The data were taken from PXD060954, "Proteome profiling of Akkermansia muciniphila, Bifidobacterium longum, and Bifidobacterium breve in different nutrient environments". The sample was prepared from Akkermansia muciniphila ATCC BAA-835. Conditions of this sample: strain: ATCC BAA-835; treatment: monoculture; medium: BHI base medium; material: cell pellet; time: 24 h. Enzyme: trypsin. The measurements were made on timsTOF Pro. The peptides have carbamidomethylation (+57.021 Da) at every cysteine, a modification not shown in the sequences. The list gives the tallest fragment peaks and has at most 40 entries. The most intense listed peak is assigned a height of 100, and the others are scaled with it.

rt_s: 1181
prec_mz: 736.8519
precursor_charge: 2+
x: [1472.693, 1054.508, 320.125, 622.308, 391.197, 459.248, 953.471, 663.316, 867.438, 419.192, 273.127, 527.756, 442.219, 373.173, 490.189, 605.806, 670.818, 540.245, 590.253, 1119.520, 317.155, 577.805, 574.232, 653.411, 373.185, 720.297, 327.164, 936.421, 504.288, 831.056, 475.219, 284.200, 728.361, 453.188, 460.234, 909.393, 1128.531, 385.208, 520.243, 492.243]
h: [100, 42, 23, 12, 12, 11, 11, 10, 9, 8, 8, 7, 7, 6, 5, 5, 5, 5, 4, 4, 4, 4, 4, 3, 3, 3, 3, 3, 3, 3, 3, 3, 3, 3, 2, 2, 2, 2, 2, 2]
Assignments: 320.13 -> b3+, 373.17 -> int. DGVT, 391.20 -> a4+, 419.19 -> b4+, 442.22 -> y3-NH3+, 459.25 -> y3+, 492.24 -> a5+, 520.24 -> b5+, 527.76 -> y8++, 605.81 -> y10++, 622.31 -> y4+, 663.32 -> y11++, 720.30 -> b7-H2O+, 936.42 -> y7-NH3+, 953.47 -> y7+, 1054.51 -> y8+, 1472.69 -> parent+
Peptide: FDGVTSMLYFHR - high, 99%
Modifications: none
Chemical formula: C68H97N17O18S
Theoretical neutral mass: 1471.6918 Da
Share of listed intensity explained: 75%
Protein: 1,4-alpha-glucan branching enzyme (Amuc_1751, B2UML3)
Species: Akkermansia muciniphila
Measured neutral mass: 1471.689 Da